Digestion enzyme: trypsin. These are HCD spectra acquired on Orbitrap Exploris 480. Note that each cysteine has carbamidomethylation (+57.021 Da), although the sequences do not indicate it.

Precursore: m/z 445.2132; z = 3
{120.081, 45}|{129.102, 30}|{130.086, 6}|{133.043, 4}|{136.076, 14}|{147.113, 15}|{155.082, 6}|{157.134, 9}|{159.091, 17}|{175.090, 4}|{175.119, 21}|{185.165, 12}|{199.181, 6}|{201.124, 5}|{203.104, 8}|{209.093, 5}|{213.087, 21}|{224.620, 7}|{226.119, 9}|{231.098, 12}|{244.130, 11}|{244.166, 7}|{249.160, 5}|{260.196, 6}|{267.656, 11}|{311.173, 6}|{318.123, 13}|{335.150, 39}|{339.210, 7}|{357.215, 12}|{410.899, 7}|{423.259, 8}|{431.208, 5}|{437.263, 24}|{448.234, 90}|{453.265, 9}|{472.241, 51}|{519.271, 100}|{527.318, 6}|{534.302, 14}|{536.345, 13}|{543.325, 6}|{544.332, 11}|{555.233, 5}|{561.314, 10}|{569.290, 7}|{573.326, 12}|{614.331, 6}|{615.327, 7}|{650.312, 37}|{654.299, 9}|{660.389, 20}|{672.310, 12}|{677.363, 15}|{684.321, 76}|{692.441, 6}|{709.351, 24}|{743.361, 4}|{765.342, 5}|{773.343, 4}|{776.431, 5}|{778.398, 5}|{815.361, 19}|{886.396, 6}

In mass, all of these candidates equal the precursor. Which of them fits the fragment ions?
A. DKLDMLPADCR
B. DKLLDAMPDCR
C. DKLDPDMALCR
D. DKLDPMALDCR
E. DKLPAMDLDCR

Answer: C
Matched b and y ions by option: 5 for A, 4 for B, 14 for C, 7 for D and 4 for E.

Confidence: 0.99
Fragment assignments:
133.043,immonium C(cam)
175.119,y1
213.087,int. DP
224.620,y3²⁺
226.119,b2-H2O
244.130,b2
318.123,y2-NH3
335.150,y2
357.215,b3
431.208,y3-NH3
448.234,y3
472.241,b4
519.271,y4
569.290,b5
650.312,y5
684.321,b6
765.342,y6
815.361,b7
886.396,b8